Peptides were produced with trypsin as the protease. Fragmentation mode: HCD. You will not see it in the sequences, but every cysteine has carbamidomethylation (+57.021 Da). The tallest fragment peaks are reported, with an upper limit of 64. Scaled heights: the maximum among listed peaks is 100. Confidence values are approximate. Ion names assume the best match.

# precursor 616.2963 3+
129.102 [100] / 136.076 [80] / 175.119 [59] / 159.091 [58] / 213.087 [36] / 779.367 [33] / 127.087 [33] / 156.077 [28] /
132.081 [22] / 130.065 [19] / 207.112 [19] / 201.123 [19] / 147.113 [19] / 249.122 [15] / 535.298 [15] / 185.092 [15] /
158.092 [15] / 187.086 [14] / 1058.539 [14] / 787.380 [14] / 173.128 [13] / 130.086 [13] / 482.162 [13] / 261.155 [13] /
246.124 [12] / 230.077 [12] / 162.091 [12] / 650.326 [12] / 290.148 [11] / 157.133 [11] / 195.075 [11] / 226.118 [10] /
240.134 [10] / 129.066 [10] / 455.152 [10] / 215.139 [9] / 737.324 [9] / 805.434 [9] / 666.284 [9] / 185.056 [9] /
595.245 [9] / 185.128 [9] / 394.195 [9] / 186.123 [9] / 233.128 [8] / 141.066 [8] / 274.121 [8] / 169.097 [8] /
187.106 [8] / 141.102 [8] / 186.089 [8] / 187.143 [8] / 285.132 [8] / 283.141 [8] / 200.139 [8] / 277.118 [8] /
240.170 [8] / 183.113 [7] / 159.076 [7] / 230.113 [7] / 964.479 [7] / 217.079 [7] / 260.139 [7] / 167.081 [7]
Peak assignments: 158.092 [y1-NH3] | 175.119 [y1] | 207.112 [a2] | 394.195 [y6++] | 535.298 [y4] | 650.326 [y5] | 787.380 [y6] | 1058.539 [y9]
Best candidate: FSDNPDIGTLHDNFVR
Est. probability: 90%
Modifications: none
Intensity explained: 15%
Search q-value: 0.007
Residues the ladder does not order: F1-I7, G8-L10, N13-V15